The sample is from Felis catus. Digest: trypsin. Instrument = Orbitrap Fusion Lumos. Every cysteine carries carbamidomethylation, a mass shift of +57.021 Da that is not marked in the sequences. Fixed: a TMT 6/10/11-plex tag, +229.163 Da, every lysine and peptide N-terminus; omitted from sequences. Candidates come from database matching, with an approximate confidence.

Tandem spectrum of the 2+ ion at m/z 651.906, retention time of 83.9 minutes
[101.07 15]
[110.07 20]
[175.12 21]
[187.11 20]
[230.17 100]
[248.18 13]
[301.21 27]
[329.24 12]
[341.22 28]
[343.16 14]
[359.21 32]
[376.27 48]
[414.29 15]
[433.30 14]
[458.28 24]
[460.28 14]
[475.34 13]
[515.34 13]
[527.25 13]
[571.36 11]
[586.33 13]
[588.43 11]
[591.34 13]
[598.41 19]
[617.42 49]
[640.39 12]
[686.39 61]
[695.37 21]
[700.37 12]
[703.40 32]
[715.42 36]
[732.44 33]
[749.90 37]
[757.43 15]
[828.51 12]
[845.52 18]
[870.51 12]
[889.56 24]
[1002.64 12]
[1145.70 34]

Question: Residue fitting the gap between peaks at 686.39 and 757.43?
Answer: Peak-to-peak difference 71.04; matches alanine (A), residue mass 71.04.

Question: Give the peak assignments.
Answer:
y1	376.27
y2	433.30
y4	617.42
y5	732.44
y6	845.52
b1	359.21
b2	458.28
b3	571.36
b4	686.39
b5	757.43
b6	870.51
y5-NH3	715.42
y6-NH3	828.51
tag ion	230.17

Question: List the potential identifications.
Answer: EVLN(+0.98)ALGK
Match confidence: very high

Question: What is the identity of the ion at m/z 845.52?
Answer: m/z: 845.52 | Ion: y6 | Description: the last 6 residues (LNALGK), charge 1+